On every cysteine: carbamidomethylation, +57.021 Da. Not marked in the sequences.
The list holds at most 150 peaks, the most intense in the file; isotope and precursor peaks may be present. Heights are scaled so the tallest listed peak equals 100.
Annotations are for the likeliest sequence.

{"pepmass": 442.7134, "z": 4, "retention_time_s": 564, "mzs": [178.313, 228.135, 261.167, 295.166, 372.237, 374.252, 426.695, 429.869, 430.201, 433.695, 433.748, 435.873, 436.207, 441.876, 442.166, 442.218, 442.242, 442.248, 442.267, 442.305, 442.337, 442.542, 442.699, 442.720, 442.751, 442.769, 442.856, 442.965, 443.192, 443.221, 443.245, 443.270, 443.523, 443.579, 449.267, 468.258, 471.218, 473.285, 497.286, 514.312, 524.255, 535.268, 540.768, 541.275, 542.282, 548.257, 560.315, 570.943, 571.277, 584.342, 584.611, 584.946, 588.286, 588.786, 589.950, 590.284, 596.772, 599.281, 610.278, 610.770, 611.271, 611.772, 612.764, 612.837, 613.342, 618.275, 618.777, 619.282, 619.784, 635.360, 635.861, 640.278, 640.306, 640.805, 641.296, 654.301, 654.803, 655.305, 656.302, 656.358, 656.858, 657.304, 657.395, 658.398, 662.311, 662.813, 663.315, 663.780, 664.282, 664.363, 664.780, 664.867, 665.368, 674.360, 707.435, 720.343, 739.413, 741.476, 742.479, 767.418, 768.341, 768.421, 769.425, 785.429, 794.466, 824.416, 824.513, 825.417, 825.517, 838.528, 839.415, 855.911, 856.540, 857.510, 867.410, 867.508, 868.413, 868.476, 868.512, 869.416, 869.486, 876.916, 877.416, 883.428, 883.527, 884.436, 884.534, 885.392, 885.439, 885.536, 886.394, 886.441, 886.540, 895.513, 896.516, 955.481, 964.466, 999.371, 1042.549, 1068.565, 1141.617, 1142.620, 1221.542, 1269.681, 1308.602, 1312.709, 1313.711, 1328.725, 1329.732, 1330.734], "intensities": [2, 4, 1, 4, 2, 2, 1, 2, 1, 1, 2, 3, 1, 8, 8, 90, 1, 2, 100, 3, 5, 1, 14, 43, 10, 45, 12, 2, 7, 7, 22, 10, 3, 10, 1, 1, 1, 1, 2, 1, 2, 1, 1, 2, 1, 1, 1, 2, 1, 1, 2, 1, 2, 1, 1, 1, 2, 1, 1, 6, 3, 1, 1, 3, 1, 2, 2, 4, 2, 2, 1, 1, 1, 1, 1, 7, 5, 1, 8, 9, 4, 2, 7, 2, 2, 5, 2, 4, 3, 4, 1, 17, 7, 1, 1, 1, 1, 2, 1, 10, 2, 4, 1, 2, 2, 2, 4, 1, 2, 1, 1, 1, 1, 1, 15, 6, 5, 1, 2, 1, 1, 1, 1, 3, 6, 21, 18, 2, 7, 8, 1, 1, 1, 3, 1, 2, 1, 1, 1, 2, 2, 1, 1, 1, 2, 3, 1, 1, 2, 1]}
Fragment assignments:
514.312,z4
449.267,c3 +RM(ox)K
426.695,c6(2+) +DQC
548.257,c8(2+) +DK
471.218,c10(3+) +CR
589.950,precursor(3+)
590.284,precursor(3+) 13C
ID: RM(ox)KDQCDKCREIL, probability 0.90
Mods: oxidation on M2
Molecular formula: C69H122N24O24S3
Calculated mass: 1766.8226 Da
Bond coverage: 5 of 12
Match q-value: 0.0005
Order not shown by the fragments: R1-K3, D4-C6, D7-K8, E11-L13

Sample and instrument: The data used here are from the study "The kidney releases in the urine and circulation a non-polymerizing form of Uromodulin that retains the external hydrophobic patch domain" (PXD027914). This sample is of Homo sapiens origin. Experimental condition: method: Orbitrap Fusion Lumos, chymotrypsin digest, EThcD. The protein sample was treated with chymotrypsin for digestion. Fragmentation was carried out by EThcD.